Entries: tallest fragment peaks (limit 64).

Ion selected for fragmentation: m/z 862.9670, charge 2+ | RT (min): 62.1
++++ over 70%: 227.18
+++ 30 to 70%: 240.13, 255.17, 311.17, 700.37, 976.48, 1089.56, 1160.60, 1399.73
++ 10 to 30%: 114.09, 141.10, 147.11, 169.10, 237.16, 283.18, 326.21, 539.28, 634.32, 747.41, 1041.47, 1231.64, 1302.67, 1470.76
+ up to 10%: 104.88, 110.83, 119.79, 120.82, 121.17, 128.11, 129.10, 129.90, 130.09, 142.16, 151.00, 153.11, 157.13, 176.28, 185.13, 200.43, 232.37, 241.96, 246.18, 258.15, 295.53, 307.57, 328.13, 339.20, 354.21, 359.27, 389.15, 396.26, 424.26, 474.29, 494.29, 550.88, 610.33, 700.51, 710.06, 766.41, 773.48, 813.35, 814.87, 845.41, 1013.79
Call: (+42.01)-VIAPAAAIDNLC(+57.02)DLVK (prob. 75%); else anything else (prob. 25%)
Neutral mass: 1723.919 Da
Identified fragments: 147.11 [y1], 246.18 [y2], 359.27 [y3], 474.29 [y4], 634.32 [y5], 747.41 [y6], 976.48 [y8], 1089.56 [y9], 1160.60 [y10], 1231.64 [y11], 1302.67 [y12], 1399.73 [y13], 700.37 [y13^2], 1470.76 [y14], 255.17 [b2], 326.21 [b3], 494.29 [b5], 129.10 [y1-H2O], 130.09 [y1-NH3], 237.16 [b2-H2O], 114.09 [a1], 227.18 [a2], 141.10 [int(AP-CO)], 157.13 [int(IA-CO)], 169.10 [int(AP)], 185.13 [int(IA)], 240.13 [int(APA)], 311.17 [int(APAA)], 389.15 [int(LC(+57.02)D)], 424.26 [int(PAAAI)], 539.28 [int(PAAAID)]

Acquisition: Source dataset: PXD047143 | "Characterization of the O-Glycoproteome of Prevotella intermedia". This one is from Prevotella intermedia ATCC 25611 = DSM 20706. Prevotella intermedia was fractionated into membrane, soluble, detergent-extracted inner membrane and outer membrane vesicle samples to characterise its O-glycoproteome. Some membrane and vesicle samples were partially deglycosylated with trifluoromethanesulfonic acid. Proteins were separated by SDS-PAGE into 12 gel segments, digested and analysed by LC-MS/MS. Proteolytic enzyme: trypsin. Acquired on Orbitrap Fusion Lumos.